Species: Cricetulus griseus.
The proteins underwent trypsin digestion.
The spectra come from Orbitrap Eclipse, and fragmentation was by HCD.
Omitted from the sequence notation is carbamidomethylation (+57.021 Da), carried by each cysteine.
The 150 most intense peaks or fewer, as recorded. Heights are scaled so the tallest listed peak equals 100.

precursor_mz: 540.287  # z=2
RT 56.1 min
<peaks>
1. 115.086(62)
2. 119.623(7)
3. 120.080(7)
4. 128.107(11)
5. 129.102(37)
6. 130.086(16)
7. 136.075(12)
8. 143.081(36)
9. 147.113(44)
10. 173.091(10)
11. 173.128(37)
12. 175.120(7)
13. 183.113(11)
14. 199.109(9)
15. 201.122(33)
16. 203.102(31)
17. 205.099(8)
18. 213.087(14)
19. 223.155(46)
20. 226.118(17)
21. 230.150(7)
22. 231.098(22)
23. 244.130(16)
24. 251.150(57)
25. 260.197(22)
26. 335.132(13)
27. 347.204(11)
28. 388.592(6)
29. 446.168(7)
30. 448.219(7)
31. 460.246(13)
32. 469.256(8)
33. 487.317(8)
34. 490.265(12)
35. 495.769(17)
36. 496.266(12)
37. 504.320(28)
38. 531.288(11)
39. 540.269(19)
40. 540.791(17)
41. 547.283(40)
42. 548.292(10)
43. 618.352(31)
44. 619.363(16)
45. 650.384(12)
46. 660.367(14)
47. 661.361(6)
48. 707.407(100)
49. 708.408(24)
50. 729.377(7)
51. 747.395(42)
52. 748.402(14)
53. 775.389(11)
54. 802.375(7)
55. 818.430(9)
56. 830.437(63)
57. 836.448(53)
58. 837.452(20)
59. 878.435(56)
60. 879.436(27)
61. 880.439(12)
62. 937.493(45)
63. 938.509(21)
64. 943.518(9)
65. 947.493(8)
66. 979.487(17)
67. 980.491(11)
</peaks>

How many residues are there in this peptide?
It contains 10 residues.

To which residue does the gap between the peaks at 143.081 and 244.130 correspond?
The residue mass of threonine (T) is 101.048, which matches the gap of 101.049.

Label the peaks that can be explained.
115.09 (a2+) | 129.10 (y1-H2O+) | 130.09 (y1-NH3+) | 136.08 (Y immonium) | 143.08 (b2+) | 147.11 (y1+) | 226.12 (b3-H2O+) | 244.13 (b3+) | 260.20 (y2+) | 335.13 (int. GYN) | 448.22 (int. GYNI) | 460.25 (y8-H2O++) | 469.26 (y8++) | 487.32 (y4+) | 495.77 (y9-H2O++) | 496.27 (y9-H2O++ isotope) | 531.29 (parent-H2O++) | 650.38 (y5+) | 707.41 (y6+) | 708.41 (y6+ isotope) | 802.38 (b8-H2O+) | 818.43 (y7-H2O+) | 836.45 (y7+) | 837.45 (y7+ isotope) | 937.49 (y8+)

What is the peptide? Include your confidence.
AATEGYNILK
Probability correct: 99%
Competing matches: none found

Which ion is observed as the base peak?
m/z 707.407 = y6+; the last 6 residues (GYNILK), charge 1+.

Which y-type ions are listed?
y1, y2, y4, y5, y6, y7 and y8.

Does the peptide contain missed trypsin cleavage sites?
Zero.

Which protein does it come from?
Isoaspartyl peptidase/L-asparaginase (Asrgl1, A0A9J7JDP9), residues 60 to 69; number of other genes with the same peptide: 3.